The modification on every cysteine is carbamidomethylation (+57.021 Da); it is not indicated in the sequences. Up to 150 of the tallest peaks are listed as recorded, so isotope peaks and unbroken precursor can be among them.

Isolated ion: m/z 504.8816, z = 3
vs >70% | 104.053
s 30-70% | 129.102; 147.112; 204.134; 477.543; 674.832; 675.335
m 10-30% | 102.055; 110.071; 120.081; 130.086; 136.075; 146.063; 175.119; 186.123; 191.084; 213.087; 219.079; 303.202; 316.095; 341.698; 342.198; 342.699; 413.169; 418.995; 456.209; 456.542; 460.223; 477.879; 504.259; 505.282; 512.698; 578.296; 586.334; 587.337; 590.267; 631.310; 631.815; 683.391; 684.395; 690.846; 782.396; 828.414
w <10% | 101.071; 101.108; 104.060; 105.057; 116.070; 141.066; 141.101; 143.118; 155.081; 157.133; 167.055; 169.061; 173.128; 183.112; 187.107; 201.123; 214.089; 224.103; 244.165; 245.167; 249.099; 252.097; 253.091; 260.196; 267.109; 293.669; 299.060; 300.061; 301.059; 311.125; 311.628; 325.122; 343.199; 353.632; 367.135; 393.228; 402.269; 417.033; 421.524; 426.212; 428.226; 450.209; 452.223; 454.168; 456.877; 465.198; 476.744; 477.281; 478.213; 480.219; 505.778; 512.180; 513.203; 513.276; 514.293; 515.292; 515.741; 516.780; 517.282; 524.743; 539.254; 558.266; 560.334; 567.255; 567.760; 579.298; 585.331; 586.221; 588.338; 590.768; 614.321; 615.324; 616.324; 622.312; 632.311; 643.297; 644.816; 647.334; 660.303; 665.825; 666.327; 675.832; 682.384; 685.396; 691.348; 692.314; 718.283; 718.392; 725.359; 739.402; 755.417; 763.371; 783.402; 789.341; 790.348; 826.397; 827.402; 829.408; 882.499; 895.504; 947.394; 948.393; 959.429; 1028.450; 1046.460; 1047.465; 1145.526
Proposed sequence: EGM(+15.99)MEHGFGNM(+15.99)LK
Estimated probability: 99%
Modifications: oxidation on M3 and oxidation on M11; Formula: C62H97N17O21S3; Explained intensity: 29%; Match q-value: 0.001; Source protein: Altered inheritance of mitochondria protein 24, mitochondrial (Mp_4g15130, A0AAF6BA37); Protein positions: 67-79; Taxon: Marchantia polymorpha; Observed mass: 1511.623 Da
Marked peaks: 104.053 (immonium M), 129.102 (y1-H2O), 147.112 (y1), 130.086 (y1-NH3), 316.095 (b3-H2O), 110.071 (immonium H), 120.081 (immonium F), 782.396 (y7), 590.267 (y10^2+), 578.296 (y5), 102.055 (a1), 460.223 (y8^2+), 514.293 (y5-CH4SO), 260.196 (y2), 515.741 (y9-H2O^2+), 725.359 (y6), 783.402 (y7 13C), 524.743 (y9^2+), 428.226 (y8-CH4SO^2+), 558.266 (y10-CH4SO^2+), 590.768 (y10^2+ 13C), 101.108 (immonium K), 105.057 (immonium M 13C), 579.298 (y5 13C), 169.061 (b2-H2O), 515.292 (y5-CH4SO 13C)

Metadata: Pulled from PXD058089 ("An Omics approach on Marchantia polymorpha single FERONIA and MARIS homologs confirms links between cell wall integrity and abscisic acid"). This sample is of Marchantia polymorpha origin. Sample details: run type: fraction series; material: thallus with rhizoids; pooled conditions: Tak-1, Tak-2, Mpfer-1, Mpmri-1; extract: strong cation exchange fractionation; fraction: SCX fraction 8. The digesting enzyme was trypsin. Acquisition: HCD on Q Exactive Plus.